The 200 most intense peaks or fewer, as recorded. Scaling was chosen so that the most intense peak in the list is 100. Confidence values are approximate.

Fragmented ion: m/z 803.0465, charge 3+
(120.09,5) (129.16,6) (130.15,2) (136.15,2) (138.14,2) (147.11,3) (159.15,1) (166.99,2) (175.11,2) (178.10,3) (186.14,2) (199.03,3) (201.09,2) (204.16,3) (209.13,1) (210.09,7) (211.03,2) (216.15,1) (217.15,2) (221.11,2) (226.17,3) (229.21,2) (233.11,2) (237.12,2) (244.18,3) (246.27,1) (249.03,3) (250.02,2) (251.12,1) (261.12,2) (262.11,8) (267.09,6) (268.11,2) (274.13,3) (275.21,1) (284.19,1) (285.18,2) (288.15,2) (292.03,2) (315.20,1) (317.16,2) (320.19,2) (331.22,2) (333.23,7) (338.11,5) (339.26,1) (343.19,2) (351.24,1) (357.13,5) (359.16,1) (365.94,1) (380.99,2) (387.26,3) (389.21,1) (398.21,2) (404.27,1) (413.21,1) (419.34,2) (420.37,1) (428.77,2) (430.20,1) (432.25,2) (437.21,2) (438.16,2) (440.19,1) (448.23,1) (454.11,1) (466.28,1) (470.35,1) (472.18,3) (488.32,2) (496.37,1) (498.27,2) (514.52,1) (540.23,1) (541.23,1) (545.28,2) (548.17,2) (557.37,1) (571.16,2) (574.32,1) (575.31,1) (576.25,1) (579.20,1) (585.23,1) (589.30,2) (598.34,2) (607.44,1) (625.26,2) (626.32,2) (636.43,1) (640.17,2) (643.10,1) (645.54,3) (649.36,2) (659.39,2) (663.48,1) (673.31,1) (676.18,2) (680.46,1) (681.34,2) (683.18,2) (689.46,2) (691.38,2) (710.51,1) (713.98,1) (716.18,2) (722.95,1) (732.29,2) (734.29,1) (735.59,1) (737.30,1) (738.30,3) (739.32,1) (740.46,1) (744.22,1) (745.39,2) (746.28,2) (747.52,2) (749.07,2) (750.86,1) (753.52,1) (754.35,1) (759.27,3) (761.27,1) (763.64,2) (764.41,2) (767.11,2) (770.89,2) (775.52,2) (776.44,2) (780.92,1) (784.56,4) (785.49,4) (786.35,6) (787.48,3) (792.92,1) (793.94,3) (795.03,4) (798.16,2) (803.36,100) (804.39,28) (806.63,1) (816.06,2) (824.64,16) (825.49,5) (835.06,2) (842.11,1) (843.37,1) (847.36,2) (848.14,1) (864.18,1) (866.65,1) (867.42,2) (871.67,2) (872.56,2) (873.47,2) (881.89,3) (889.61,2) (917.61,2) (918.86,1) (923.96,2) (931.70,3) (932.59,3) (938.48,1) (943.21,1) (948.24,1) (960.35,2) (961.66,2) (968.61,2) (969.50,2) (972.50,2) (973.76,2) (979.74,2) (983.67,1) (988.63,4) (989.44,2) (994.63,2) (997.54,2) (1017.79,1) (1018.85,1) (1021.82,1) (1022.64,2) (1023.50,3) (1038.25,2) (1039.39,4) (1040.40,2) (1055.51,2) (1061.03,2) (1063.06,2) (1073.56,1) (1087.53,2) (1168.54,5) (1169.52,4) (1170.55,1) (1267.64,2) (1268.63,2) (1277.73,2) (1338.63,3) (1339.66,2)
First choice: FNAVLTNPQGDYDTSTGKFTCK
ID confidence: 99%
Elemental formula: C105H159N27O36S; Calculated mass: 2406.1162 Da; Precursor mass error: +0.6 ppm; Explained intensity: 13%; Cleavages seen: 11 of 21; Species: Homo sapiens; Measured neutral mass: 2406.118 Da; Stretches of unproven order: F1-N2, T6-N7, P8-Y12, T14-S15, T16-K18, T20-C21
Fragment assignments: 147.11: y1, 351.24: y3, 498.27: y4, 784.56: y7, 972.50: y9, 1087.53: y10, 824.64: y15^2, 988.63: y18^2, 1038.25: y19^2, 1073.56: y20^2, 262.11: b2, 333.23: b3, 432.25: b4, 545.28: b5, 129.16: y1-H2O, 120.09: Imm-F, 136.15: Imm-Y

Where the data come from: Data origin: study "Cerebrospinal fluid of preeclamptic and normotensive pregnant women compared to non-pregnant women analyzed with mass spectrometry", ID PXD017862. The specimen is from Homo sapiens. Sample conditions: material: cerebrospinal fluid; clinical group: non-pregnant. The peptides result from digestion with trypsin. Acquisition details: instrument Orbitrap Fusion Lumos, fragmentation HCD. Fragment m/z values are accurate only to about 0.5.